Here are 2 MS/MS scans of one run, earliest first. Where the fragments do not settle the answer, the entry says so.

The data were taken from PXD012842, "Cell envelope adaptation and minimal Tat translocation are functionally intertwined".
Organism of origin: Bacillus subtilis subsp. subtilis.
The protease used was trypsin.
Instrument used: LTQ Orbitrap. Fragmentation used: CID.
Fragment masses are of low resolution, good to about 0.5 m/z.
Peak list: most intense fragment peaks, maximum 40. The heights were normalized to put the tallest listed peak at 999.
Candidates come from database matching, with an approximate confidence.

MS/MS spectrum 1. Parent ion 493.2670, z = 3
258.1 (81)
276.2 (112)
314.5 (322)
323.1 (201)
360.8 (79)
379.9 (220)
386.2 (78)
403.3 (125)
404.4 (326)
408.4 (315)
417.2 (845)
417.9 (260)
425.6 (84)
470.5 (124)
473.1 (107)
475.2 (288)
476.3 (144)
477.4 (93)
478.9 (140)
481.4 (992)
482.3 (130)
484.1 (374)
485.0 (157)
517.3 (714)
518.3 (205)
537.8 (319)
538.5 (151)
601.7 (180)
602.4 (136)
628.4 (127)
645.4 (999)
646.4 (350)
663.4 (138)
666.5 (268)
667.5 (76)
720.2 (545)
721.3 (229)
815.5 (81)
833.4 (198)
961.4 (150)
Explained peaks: y2-18 258.1 | y2 276.2 | y5^2+ or b5-18^2+ 323.1 | b6^2+ 360.8 | y6^2+ 379.9 | y3-18 386.2 | y3 404.4 | y7^2+ 408.4 | b7^2+ 417.2 | b8^2+ 481.4 | y4 517.3 | y4 isotope 518.3 | b9^2+ 537.8 | b10^2+ 601.7 | y5-17 628.4 | y5 645.4 | y5 isotope 646.4 | b5 663.4 | b11^2+ 666.5 | b6 720.2 | b6 isotope 721.3 | y7 815.5 | b7 833.4 | b8 961.4
Interpretation: [Acetyl]-KLSEYGLQLQEK, fair

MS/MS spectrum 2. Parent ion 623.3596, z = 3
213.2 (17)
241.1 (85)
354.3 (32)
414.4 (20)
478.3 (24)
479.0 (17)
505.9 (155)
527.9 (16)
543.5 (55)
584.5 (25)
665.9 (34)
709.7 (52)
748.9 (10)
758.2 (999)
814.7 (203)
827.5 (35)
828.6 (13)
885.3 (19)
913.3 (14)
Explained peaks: b2 241.1 | b3 354.3 | y9^2+ 478.3 | y14^3+ 505.9 | y15^3+ 543.5 | y11^2+ 584.5 | y12^2+ 665.9 | y13^2+ 709.7 | y14^2+ 758.2 | y15^2+ 814.7 | y8 827.5 | y8 isotope 828.6
Interpretation: [Delta:H(2)C(2)]-VDIPSYLVKPGQTIGVR, good